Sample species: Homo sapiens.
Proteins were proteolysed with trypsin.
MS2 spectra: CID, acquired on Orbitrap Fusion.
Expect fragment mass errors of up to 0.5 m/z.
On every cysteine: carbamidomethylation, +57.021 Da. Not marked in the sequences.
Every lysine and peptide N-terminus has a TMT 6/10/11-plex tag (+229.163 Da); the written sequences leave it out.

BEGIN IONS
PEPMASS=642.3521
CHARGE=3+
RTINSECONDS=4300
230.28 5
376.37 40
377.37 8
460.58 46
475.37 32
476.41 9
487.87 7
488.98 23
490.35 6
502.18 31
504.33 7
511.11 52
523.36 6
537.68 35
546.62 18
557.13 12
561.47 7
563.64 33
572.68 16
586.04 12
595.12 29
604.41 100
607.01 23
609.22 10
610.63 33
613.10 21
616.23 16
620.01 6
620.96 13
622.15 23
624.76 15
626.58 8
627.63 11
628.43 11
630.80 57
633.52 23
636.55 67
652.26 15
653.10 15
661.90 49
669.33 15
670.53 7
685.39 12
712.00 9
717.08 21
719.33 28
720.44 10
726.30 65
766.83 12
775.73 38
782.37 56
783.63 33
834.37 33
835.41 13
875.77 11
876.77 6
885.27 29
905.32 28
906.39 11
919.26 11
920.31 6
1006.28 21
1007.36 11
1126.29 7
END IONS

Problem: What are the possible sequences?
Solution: IYYIHTADDEVK, 0.99

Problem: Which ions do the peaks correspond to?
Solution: y1 at 376.37, y2 at 475.37, y3 at 604.41, y4 at 719.33, y5 at 834.37, y6 at 905.32, y7 at 1006.28, y8^2+ at 572.68, b3 at 669.33, b4 at 782.37, b5^2+ at 460.58, b6^2+ at 511.11, b7^2+ at 546.62, b10^2+ at 726.30, b11^2+ at 775.73, y9-18^2+ at 620.01, b10-18^2+ at 717.08, b9-18^2+ or b3-17 at 652.26, p-18^3+ at 636.55, y1 iso1 at 377.37, y2 iso1 at 476.41, b3 iso1 at 670.53, y4 iso1 at 720.44, y5 iso1 at 835.41, y6 iso1 at 906.39, y7 iso1 at 1007.36

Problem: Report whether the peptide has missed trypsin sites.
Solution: No.